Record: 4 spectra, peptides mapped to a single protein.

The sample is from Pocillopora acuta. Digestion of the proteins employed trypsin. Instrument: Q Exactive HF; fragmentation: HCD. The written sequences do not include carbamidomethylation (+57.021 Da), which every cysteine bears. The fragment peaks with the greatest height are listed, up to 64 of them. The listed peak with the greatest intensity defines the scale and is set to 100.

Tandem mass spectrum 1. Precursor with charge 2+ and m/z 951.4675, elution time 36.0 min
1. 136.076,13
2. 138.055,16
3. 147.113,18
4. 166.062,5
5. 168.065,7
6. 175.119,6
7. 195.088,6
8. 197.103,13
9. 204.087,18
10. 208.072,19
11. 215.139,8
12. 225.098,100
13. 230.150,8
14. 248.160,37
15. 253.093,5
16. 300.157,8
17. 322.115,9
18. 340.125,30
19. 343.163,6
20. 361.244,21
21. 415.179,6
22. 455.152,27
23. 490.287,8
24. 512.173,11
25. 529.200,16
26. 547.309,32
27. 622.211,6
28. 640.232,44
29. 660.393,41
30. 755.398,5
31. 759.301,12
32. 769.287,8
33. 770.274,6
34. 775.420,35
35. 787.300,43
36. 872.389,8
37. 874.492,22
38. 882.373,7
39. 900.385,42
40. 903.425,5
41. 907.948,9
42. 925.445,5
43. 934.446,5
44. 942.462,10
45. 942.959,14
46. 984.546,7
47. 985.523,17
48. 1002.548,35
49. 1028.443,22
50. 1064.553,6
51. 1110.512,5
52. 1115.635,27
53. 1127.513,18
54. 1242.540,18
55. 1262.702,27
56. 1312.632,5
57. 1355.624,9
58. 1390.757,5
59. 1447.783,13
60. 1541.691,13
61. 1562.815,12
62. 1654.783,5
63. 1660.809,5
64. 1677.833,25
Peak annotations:
| m/z | ion |
|---|---|
| 147.11 | y1 |
| 197.10 | a2 |
| 215.14 | int. IT |
| 225.10 | b2 |
| 230.15 | y2-H2O |
| 248.16 | y2 |
| 253.09 | int. HD |
| 300.16 | int. LGE |
| 322.12 | b3-H2O |
| 340.13 | b3 |
| 343.16 | int. QVD |
| 361.24 | y3 |
| 455.15 | b4 |
| 490.29 | y4 |
| 512.17 | b5 |
| 547.31 | y5 |
| 640.23 | b6 |
| 660.39 | y6 |
| 759.30 | a7 |
| 769.29 | b7-H2O |
| 770.27 | b7-NH3 |
| 775.42 | y7 |
| 787.30 | b7 |
| 872.39 | a8 |
| 874.49 | y8 |
| 882.37 | b8-H2O |
| 900.39 | b8 |
| 907.95 | y16²⁺ |
| 942.46 | parent-H2O²⁺ |
| 942.96 | parent-NH3²⁺ |
| 985.52 | y9-NH3 |
| 1002.55 | y9 |
| 1028.44 | b9 |
| 1115.64 | y10 |
| 1127.51 | b10 |
| 1242.54 | b11 |
| 1262.70 | y11 |
| 1355.62 | b12 |
| 1390.76 | y12 |
| 1447.78 | y13 |
| 1541.69 | b14 |
| 1562.82 | y14 |
| 1654.78 | b15 |
| 1660.81 | y15-NH3 |
| 1677.83 | y15 |
Best match: SHDDGQFIQVDLGEITK
How sure: secure, 99%

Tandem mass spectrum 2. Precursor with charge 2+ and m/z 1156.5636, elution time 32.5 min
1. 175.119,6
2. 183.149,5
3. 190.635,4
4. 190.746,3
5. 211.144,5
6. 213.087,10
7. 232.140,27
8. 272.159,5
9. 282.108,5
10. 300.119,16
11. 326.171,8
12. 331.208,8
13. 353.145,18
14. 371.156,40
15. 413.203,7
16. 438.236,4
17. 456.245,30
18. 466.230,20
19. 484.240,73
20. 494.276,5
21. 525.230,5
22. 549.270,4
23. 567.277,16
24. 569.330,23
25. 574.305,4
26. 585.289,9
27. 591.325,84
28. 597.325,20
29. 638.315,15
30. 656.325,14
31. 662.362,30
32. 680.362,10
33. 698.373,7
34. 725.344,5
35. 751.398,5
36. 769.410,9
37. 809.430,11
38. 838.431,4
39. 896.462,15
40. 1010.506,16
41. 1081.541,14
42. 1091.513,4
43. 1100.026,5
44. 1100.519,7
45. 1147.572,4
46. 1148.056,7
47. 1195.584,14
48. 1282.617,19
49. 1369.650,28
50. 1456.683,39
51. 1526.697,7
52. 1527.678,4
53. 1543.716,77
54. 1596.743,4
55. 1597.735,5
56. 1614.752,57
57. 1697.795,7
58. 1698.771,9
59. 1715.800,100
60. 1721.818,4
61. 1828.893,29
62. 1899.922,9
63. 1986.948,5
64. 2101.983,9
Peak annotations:
| m/z | ion |
|---|---|
| 175.12 | y1 |
| 183.15 | a2 |
| 211.14 | b2 |
| 213.09 | int. PD |
| 232.14 | y2 |
| 272.16 | int. SAI |
| 282.11 | int. PDS-H2O |
| 300.12 | int. PDS |
| 326.17 | b3 |
| 331.21 | y3 |
| 371.16 | int. PDSA |
| 413.20 | b4 |
| 456.25 | a5 |
| 466.23 | b5-H2O |
| 484.24 | b5 |
| 494.28 | y4 |
| 569.33 | a6 |
| 574.31 | y5-NH3 |
| 585.29 | int. PDSAIT |
| 591.33 | y5 |
| 597.33 | b6 |
| 662.36 | y6 |
| 680.36 | b7-H2O |
| 698.37 | b7 |
| 751.40 | b8-H2O |
| 769.41 | b8 |
| 809.43 | y7 |
| 838.43 | b9-H2O |
| 896.46 | y8 |
| 1010.51 | y9 |
| 1081.54 | y10 |
| 1091.51 | y22-NH3²⁺ |
| 1100.03 | y22²⁺ |
| 1100.52 | y22²⁺ isotope |
| 1148.06 | parent-NH3²⁺ |
| 1195.58 | y11 |
| 1282.62 | y12 |
| 1369.65 | y13 |
| 1456.68 | y14 |
| 1526.70 | y15-NH3 |
| 1543.72 | y15 |
| 1596.74 | y16-H2O |
| 1597.74 | y16-NH3 |
| 1614.75 | y16 |
| 1697.80 | y17-H2O |
| 1698.77 | y17-NH3 |
| 1715.80 | y17 |
| 1828.89 | y18 |
| 1899.92 | y19 |
| 1986.95 | y20 |
| 2101.98 | y21 |
Best match: IPDSAITASSSSNANSFAPYVGR
How sure: secure, 99%

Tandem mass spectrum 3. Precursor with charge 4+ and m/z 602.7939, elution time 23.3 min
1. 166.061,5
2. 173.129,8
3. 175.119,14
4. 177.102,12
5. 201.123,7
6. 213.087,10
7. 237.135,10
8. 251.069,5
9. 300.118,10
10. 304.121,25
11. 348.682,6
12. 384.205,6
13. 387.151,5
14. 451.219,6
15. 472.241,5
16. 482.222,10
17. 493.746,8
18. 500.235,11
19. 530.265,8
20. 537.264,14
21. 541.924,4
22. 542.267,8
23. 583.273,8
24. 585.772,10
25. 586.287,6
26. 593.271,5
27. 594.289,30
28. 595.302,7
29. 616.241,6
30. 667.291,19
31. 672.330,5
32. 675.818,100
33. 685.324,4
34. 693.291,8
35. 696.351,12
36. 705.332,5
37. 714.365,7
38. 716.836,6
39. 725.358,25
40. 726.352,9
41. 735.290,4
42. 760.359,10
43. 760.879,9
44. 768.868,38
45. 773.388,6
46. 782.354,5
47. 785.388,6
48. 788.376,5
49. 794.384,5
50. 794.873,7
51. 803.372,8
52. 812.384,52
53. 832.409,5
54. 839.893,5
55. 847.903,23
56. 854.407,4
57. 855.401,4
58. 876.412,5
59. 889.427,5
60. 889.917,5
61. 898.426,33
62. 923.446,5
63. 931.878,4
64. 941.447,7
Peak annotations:
| m/z | ion |
|---|---|
| 173.13 | int. SI-CO |
| 175.12 | y1 |
| 201.12 | int. SI |
| 213.09 | int. PD |
| 300.12 | int. PDS |
| 387.15 | int. PDSS |
| 472.24 | a5 |
| 482.22 | b5-H2O |
| 493.75 | y8²⁺ |
| 500.24 | b5 |
| 530.27 | y5 |
| 537.26 | y9²⁺ |
| 541.92 | y14³⁺ |
| 585.77 | y10-NH3²⁺ |
| 594.29 | y10²⁺ |
| 595.30 | b6-H2O |
| 675.82 | y11²⁺ |
| 696.35 | b7-H2O |
| 714.37 | b7 |
| 716.84 | y12-NH3²⁺ |
| 725.36 | y12²⁺ |
| 726.35 | b20³⁺ |
| 760.36 | y13-NH3²⁺ |
| 768.87 | y13²⁺ |
| 803.37 | y14-H2O²⁺ |
| 812.38 | y14²⁺ |
| 832.41 | y7-NH3 |
| 847.90 | y15²⁺ |
| 889.43 | y16-H2O²⁺ |
| 889.92 | y16-NH3²⁺ |
| 898.43 | y16²⁺ |
| 941.45 | b10-H2O |
Best match: IPDSSITASSVYNSHYRPSNGR
How sure: secure, 99%

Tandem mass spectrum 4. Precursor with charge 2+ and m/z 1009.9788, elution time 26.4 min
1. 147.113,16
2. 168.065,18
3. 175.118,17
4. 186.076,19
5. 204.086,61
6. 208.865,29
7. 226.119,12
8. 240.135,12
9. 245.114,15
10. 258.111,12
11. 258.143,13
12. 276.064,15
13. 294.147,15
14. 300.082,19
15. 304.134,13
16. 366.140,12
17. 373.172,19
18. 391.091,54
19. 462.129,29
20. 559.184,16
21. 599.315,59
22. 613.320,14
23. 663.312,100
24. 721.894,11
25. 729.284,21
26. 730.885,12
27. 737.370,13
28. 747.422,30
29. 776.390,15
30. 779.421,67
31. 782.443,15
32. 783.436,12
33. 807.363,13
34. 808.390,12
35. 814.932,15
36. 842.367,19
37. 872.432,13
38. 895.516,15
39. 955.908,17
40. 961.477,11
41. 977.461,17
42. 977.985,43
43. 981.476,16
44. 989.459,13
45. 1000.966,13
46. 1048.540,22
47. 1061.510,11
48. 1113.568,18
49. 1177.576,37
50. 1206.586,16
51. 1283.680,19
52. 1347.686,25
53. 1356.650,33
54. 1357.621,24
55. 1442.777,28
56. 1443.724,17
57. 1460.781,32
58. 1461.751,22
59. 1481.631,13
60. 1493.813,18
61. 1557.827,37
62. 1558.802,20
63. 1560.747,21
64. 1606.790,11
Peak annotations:
| m/z | ion |
|---|---|
| 147.11 | y1 |
| 276.06 | b2 |
| 294.15 | y2 |
| 391.09 | b3 |
| 462.13 | b4 |
| 559.18 | b5 |
| 599.32 | y6-CH4SO |
| 663.31 | y6 |
| 721.89 | y14-H2O²⁺ |
| 729.28 | b7 |
| 730.89 | y14²⁺ |
| 747.42 | y15-CH4SO²⁺ |
| 776.39 | y7 |
| 779.42 | y15²⁺ |
| 814.93 | y16²⁺ |
| 842.37 | b8 |
| 977.99 | parent-CH4SO²⁺ |
| 1000.97 | parent-H2O²⁺ |
| 1048.54 | y10 |
| 1177.58 | y11 |
| 1347.69 | y13 |
| 1356.65 | b13 |
| 1442.78 | y14-H2O |
| 1443.72 | y14-NH3 |
| 1460.78 | y14 |
| 1557.83 | y15 |
Best match: DCDAPLGIESGKIPNSAM[Oxidation]K
How sure: secure, 99%

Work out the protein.
F5/8 type C domain-containing protein (PMEA_00001637, A0AAU9WC68, Pocillopora meandrina).